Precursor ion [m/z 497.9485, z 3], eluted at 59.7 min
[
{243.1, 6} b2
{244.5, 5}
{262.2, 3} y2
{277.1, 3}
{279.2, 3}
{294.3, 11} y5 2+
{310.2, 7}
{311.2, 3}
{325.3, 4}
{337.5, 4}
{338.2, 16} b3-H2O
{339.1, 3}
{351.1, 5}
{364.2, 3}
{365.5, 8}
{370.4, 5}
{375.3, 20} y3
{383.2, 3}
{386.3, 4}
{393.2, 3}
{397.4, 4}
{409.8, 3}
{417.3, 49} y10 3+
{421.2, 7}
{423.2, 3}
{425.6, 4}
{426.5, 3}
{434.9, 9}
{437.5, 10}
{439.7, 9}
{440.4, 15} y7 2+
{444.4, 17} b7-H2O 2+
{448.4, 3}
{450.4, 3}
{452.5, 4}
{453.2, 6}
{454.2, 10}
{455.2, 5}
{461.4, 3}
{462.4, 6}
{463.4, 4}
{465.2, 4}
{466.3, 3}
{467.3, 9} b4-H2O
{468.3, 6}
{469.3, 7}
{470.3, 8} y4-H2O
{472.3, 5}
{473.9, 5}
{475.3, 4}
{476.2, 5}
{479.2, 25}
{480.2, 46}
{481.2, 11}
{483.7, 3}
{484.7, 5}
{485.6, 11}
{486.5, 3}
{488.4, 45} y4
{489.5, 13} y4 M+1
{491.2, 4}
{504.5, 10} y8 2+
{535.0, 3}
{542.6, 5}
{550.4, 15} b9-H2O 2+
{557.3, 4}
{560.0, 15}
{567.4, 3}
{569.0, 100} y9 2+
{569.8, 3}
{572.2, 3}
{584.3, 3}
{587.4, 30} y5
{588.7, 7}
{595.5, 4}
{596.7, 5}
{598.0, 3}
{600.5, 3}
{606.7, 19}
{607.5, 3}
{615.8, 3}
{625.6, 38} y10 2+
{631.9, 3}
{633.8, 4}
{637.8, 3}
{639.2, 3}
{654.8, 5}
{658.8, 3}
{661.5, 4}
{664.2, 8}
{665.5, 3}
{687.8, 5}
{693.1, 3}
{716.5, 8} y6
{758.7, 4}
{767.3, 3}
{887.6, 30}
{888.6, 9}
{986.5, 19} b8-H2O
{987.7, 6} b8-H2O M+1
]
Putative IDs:
* EIIEKYEVLLDK (confident)
Molecular formula: C69H114N14O22
Monoisotopic mass: 1490.8232 Da
Explained intensity: 48%
Cleavages seen: 9 of 11
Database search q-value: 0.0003
Order not fixed by the main ion series: E1-I2, D11-K12

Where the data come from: Proteins were subjected to digestion with trypsin. MS/MS fragmentation: CID. Fragment tolerance: 0.5 m/z.